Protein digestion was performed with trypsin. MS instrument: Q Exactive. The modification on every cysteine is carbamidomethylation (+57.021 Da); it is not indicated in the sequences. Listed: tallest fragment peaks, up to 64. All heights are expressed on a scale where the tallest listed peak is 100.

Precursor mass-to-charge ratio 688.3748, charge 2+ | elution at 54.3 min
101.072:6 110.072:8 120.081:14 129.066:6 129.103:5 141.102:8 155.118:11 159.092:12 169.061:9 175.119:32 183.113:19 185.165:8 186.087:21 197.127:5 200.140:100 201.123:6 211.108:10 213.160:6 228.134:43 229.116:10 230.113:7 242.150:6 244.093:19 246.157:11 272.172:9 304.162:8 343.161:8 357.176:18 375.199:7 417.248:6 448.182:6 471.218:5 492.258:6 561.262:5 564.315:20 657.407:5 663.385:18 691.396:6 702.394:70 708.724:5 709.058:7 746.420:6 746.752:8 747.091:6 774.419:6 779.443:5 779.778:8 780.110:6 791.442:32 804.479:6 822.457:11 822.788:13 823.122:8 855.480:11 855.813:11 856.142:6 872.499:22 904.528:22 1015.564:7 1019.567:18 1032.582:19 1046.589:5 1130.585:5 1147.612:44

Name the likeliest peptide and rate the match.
{"INEFGIPIGYPR": "strong"}

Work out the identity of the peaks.
200.14 = a2; 702.39 = y6; 228.13 = b2; 175.12 = y1; 872.50 = y8; 244.09 = NE internal; 357.18 = b3; 1019.57 = y9; 120.08 = imm(F); 855.48 = y8-NH3; 211.11 = b2-NH3; 272.17 = y2; 448.18 = NEFG internal; 492.26 = y4; 561.26 = b5
Likely co-fragmented peptide: NIDQLQVFIER (2+, m/z 687.87): 304.16 = y2; 343.16 = b3; 417.25 = y3; 471.22 = b4; 564.32 = y4; 663.39 = y5; 791.44 = y6; 904.53 = y7; 1032.58 = y8; 1147.61 = y9